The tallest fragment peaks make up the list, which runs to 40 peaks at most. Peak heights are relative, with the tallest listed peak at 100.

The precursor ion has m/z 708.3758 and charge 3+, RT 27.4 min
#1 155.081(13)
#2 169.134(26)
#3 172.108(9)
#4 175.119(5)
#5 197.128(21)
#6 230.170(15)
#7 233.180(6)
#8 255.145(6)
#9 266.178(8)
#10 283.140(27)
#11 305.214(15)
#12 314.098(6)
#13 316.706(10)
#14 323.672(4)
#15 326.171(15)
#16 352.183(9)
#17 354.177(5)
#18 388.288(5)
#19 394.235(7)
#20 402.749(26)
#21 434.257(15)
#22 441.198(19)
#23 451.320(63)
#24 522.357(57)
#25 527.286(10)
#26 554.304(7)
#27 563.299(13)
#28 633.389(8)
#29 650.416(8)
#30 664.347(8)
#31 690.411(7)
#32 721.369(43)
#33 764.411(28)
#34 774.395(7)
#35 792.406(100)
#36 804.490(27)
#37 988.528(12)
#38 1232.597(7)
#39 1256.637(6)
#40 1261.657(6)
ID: [TMTpro]-EETGAPVEDSPGQAK[TMTpro]
Probability: 99%
Modified residues: a TMTpro tag on the N-terminus and a TMTpro tag on K15 | Precursor mass error: +0.8 ppm | Bonds covered: 11 of 14 | Protein: Secretogranin-1 (Chgb, O35314) | Residues: 102-116 | Organism: Rattus norvegicus | Observed mass: 2122.106 Da
Ion assignments: 451.320 -> y1, 522.357 -> y2, 650.416 -> y3, 804.490 -> y5, 402.749 -> y5++, 434.257 -> b1, 563.299 -> b2, 664.347 -> b3, 721.369 -> b4, 792.406 -> b5, 988.528 -> b7, 1232.597 -> b9, 633.389 -> y3-NH3, 690.411 -> y4-NH3, 394.235 -> y5-NH3++, 774.395 -> b5-H2O, 764.411 -> a5, 155.081 -> int. PG, 169.134 -> int. PV-CO, 197.128 -> int. PV, 283.140 -> int. PGQ, 326.171 -> int. PVE, 354.177 -> int. PGQA, 441.198 -> int. PVED, 305.214 -> intact tag

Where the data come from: The sample is from Rattus norvegicus. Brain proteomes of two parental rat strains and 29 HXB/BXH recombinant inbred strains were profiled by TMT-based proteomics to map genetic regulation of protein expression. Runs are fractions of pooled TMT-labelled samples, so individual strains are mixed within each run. The sample: material: whole brain. The digestion used trypsin. Mass spectrometer Orbitrap Fusion, fragmentation HCD.